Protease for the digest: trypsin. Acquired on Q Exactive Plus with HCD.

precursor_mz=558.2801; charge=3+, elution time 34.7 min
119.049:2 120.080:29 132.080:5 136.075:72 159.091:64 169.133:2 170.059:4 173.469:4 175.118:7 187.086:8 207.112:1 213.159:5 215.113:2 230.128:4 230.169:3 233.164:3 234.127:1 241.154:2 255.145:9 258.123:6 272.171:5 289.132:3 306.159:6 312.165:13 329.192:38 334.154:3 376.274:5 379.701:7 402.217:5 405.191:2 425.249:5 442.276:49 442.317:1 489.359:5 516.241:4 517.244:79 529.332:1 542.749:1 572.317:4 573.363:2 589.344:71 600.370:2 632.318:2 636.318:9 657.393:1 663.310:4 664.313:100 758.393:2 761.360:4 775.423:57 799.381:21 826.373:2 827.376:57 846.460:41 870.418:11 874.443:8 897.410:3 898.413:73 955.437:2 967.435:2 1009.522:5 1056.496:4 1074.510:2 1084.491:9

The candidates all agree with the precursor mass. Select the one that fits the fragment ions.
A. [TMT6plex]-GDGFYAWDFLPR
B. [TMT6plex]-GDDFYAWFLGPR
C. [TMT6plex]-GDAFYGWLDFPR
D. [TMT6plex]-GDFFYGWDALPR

Candidate B: [TMT6plex]-GDDFYAWFLGPR. Totals of matched b and y ions: 4 for A, 15 for B, 4 for C and 4 for D.

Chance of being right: 99%
Ions assigned:
- 120.080: imm. F
- 136.075: imm. Y
- 159.091: imm. W
- 175.118: y1
- 230.128: internal AW-CO
- 230.169: intact tag
- 255.145: y2-NH3
- 258.123: internal AW
- 272.171: y2
- 306.159: internal WF-CO
- 312.165: y3-NH3
- 329.192: y3
- 334.154: internal WF
- 379.701: y6-NH3²⁺
- 402.217: b2
- 405.191: internal AWF
- 425.249: y4-NH3
- 442.276: y4
- 517.244: b3
- 572.317: y5-NH3
- 589.344: y5
- 636.318: y10²⁺
- 664.313: b4
- 758.393: y6-NH3
- 775.423: y6
- 799.381: a5
- 827.376: b5
- 846.460: y7
- 870.418: a6
- 898.413: b6
- 1009.522: y8
- 1056.496: a7
- 1084.491: b7